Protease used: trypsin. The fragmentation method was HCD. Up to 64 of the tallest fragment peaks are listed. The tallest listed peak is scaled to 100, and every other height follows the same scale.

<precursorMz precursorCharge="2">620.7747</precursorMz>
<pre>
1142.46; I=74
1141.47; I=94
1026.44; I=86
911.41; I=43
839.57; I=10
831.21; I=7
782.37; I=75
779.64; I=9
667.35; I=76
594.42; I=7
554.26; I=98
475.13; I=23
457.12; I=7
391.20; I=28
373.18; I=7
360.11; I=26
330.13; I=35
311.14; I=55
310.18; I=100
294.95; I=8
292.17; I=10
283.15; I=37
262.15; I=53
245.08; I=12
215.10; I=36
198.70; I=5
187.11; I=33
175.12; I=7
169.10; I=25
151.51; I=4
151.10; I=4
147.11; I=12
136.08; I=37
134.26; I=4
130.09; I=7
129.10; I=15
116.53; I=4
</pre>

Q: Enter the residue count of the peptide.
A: 10 residues.

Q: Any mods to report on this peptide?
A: Yes, record deamidation on N3.

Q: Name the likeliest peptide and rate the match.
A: VDN[+0.9840]EDIYESR - 99%

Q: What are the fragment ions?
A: y1 at 175.12 | y2 at 262.15 | y3 at 391.20 | y4 at 554.26 | y5 at 667.35 | y6 at 782.37 | y7 at 911.41 | y8 at 1026.44 | y9 at 1141.47 | b2 at 215.10 | b3 at 330.13 | y3-H2O at 373.18 | a2 at 187.11 | N[+0.9840]E internal at 245.08 | DN[+0.9840]E internal at 360.11 | DN[+0.9840]ED internal at 475.13 | imm(Y) at 136.08

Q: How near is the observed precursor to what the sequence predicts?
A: Theory gives m/z 620.7700; the error is then +7.5 ppm.

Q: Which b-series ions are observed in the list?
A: b2 and b3.

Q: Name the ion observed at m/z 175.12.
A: The ion y1 accounts for m/z 175.12: the last residue (R), charge 1+.

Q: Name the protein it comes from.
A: Tyrosine-protein kinase FRK (FRK, P42685), residues 381 to 390.